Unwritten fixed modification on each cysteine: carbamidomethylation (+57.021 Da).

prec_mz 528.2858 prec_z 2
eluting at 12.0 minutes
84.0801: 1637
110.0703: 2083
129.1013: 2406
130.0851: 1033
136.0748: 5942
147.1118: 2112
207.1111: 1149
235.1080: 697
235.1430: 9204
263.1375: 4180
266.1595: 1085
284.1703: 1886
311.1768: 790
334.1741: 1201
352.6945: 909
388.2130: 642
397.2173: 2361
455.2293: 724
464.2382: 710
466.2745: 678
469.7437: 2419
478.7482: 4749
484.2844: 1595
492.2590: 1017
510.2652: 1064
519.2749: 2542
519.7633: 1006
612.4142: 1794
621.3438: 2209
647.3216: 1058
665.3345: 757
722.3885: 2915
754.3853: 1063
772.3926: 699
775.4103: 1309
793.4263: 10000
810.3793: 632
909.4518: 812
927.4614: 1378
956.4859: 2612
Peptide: VYATHSIHK - firm
PTMs: none
Error: +1.0 ppm
Share of listed intensity explained: 90%
Protein: Arginine decarboxylase (TGME49_280700, A0A125YK43)
Position in protein: 736-744
Neutral mass: 1054.557 Da
Order taken from the database: S6-I7
Fragment matches: 147.1118 is y1; 284.1703 is y2; 484.2844 is y4; 621.3438 is y5; 311.1768 is y5 2+; 722.3885 is y6; 793.4263 is y7; 397.2173 is y7 2+; 956.4859 is y8; 478.7482 is y8 2+; 263.1375 is b2; 334.1741 is b3; 772.3926 is b7; 909.4518 is b8; 455.2293 is b8 2+; 129.1013 is y1-H2O; 130.0851 is y1-NH3; 266.1595 is y2-H2O; 466.2745 is y4-H2O; 352.6945 is y6-H2O 2+; 775.4103 is y7-H2O; 388.2130 is y7-H2O 2+; 469.7437 is y8-H2O 2+; 754.3853 is b7-H2O; 235.1430 is a2; 519.2749 is parent-H2O 2+; 519.7633 is parent-NH3 2+; 207.1111 is int(YA-CO); 235.1080 is int(YA); 84.0801 is imm K-NH3; 110.0703 is imm H; 136.0748 is imm Y

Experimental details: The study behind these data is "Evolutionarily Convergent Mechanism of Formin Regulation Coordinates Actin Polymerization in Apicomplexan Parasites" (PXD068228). Species: Toxoplasma gondii ME49. Digestion: trypsin. MS used: Orbitrap Eclipse.